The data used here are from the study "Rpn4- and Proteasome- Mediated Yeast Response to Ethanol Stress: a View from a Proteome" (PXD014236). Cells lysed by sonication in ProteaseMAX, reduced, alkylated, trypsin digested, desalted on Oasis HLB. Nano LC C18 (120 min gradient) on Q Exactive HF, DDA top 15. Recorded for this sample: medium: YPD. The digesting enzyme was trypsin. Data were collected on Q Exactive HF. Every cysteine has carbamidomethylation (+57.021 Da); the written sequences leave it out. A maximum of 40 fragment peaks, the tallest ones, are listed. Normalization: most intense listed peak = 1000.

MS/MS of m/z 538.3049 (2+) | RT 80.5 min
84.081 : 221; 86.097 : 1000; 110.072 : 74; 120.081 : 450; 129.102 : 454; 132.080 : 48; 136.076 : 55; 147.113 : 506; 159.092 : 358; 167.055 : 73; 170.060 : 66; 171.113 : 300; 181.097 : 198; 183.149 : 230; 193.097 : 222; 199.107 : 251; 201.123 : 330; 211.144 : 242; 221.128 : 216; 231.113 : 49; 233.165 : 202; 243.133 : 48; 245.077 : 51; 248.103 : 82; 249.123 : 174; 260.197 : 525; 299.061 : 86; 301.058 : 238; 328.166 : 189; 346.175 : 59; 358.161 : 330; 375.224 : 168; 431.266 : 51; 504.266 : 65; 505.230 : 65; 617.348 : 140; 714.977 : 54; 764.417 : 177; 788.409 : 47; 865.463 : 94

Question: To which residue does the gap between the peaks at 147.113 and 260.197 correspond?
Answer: Gap: 113.084 | Match: leucine or isoleucine (L/I) | Residue mass: 113.084

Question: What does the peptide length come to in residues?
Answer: Its length is 9 residues.

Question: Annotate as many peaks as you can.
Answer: 147.113 = y1, 260.197 = y2, 375.224 = y3, 504.266 = y4, 617.348 = y5, 764.417 = y6, 865.463 = y7, 211.144 = b2, 129.102 = y1-H2O, 183.149 = a2, 171.113 = int. PT-CO, 181.097 = int. PT-H2O, 199.107 = int. PT, 221.128 = int. TF-CO, 231.113 = int. TF-H2O, 243.133 = int. LE, 245.077 = int. ED, 249.123 = int. TF, 328.166 = int. PTF-H2O, 346.175 = int. PTF, 358.161 = int. LED, 505.230 = int. FLED, 84.081 = immonium K-NH3, 86.097 = immonium L/I, 120.081 = immonium F

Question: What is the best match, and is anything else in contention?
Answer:
* LPTFLEDLK, 99%